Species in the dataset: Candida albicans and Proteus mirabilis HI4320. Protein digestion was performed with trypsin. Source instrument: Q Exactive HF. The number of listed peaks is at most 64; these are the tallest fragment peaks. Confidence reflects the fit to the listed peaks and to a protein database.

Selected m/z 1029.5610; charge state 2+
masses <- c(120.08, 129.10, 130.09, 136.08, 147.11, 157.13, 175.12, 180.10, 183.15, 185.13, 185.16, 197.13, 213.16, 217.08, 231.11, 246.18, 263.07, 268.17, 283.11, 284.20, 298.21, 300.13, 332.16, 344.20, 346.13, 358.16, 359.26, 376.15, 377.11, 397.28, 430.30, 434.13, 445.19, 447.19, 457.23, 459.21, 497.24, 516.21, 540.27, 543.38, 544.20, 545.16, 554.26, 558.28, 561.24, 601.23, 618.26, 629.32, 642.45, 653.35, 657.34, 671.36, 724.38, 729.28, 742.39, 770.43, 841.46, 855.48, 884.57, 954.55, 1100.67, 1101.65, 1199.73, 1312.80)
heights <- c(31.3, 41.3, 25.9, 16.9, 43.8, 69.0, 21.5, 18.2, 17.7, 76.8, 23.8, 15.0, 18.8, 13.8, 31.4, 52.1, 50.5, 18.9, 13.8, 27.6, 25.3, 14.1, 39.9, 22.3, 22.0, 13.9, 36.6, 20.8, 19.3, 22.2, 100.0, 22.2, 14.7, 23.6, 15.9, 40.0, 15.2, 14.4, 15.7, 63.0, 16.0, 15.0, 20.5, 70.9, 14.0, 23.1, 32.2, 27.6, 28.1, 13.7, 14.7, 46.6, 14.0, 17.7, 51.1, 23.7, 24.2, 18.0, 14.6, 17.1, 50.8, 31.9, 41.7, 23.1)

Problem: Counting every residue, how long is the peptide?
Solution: 19 residues long.

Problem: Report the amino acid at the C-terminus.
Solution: Lysine, i.e. K.

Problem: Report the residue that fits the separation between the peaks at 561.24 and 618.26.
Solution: Peak-to-peak difference 57.02; matches glycine (G), residue mass 57.02.

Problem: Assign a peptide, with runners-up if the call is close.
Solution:
1) ALM[Oxidation]DNGQLVTDELVIALVK [99%]

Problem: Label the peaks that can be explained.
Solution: 147.11 [y1], 246.18 [y2], 359.26 [y3], 430.30 [y4], 543.38 [y5], 642.45 [y6], 884.57 [y8], 1100.67 [y10], 1199.73 [y11], 1312.80 [y12], 185.13 [b2], 332.16 [b3], 447.19 [b4], 561.24 [b5], 618.26 [b6], 129.10 [y1-H2O], 130.09 [y1-NH3], 855.48 [y16-NH3(2+)], 268.17 [b3-CH4SO], 497.24 [b5-CH4SO], 544.20 [b5-NH3], 554.26 [b6-CH4SO], 601.23 [b6-NH3], 729.28 [b7-NH3], 157.13 [a2], 185.16 [LV-CO internal], 213.16 [LV internal], 217.08 [TD internal], 263.07 [M[Oxidation]D internal], 284.20 [VIA internal], 298.21 [IAL internal], 300.13 [NGQ internal], 346.13 [TDE internal], 376.15 [LM[Oxidation]D internal], 377.11 [M[Oxidation]DN internal], 397.28 [LVIA internal], 434.13 [M[Oxidation]DNG internal], 445.19 [VTDE internal], 457.23 [DELV internal], 459.21 [TDEL internal]

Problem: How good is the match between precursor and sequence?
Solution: The calculated m/z equals 1029.5612; accordingly, the error equals -0.2 ppm.

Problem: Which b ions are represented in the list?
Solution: b2, b3, b4, b5 and b6.

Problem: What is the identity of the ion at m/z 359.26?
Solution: Peak m/z 359.26 -> y3: the last 3 residues (LVK), charge 1+.